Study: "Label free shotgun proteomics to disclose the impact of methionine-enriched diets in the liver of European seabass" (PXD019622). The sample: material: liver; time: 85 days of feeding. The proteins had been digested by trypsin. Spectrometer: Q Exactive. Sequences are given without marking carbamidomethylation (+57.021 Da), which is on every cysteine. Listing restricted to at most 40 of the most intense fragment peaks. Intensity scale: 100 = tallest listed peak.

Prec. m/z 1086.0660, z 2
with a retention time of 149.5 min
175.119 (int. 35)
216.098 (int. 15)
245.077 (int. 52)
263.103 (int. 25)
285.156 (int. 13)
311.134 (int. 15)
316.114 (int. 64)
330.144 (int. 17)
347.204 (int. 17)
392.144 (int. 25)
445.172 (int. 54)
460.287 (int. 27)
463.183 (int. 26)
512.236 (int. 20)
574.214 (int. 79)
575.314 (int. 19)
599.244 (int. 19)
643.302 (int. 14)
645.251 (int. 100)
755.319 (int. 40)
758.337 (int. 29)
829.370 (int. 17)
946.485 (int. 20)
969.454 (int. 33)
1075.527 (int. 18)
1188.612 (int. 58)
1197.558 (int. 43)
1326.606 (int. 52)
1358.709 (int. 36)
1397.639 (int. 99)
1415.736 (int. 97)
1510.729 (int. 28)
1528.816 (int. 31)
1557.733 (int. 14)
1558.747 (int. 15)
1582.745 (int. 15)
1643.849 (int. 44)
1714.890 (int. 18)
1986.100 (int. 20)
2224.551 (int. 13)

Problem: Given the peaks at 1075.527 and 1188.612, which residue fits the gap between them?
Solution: The difference is 113.085, which corresponds to leucine or isoleucine (L/I), residue mass 113.084.

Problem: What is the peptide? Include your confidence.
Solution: LSQQADLGGILEEIEDLTAR - firm, 99%

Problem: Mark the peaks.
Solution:
y(1)	175.119
y(3)	347.204
y(4)	460.287
y(5)	575.314
y(8)	946.485
y(9)	1075.527
y(10)	1188.612
y(12)	1358.709
y(13)	1415.736
y(14)	1528.816
y(15)	1643.849
y(16)	1714.890
b(6)	643.302

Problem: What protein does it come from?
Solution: Dolichyl-diphosphooligosaccharide--protein glycosyltransferase subunit 2 (rpn2, A0A8C4FDG4), residues 185 to 204.